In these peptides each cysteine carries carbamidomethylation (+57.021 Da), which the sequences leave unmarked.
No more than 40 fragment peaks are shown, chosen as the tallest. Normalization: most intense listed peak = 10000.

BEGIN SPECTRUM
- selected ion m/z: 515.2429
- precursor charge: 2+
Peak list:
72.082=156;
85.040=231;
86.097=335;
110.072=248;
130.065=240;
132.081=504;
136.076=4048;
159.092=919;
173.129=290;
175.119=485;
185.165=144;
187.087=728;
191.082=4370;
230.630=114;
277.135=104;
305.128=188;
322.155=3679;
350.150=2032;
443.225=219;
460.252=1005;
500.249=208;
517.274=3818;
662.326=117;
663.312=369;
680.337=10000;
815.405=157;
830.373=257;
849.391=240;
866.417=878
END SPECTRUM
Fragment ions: 175.119: y(1) | 460.252: y(4) | 230.630: y(4)^2 | 517.274: y(5) | 680.337: y(6) | 866.417: y(7) | 350.150: b(2) | 443.225: y(4)-NH3 | 500.249: y(5)-NH3 | 662.326: y(6)-H2O | 663.312: y(6)-NH3 | 849.391: y(7)-NH3 | 322.155: a(2) | 136.076: Y immonium | 159.092: W immonium
ID: YWYGPTSR
Match confidence: 99%
Modified residues: none
Calculated mass: 1028.4716 Da
Intensity explained: 78%
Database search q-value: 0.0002
Measured neutral mass: 1028.471 Da

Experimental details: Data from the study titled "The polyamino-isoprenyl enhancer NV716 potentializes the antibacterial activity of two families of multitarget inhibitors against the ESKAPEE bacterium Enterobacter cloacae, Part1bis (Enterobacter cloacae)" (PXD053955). Source species: Enterobacter cloacae. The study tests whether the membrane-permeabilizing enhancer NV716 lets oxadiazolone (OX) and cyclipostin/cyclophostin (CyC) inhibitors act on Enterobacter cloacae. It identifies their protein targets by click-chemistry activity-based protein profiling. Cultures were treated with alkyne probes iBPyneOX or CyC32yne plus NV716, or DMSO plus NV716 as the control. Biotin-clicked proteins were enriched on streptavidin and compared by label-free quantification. Sample details: strain: ATCC 23355; material: cell lysate; extract: streptavidin enrichment of click-labelled proteins. Digestion of the proteins employed trypsin. The instrument was Q Exactive Plus. Where isotope peaks gave a fragment's charge, it was converted to its singly charged m/z.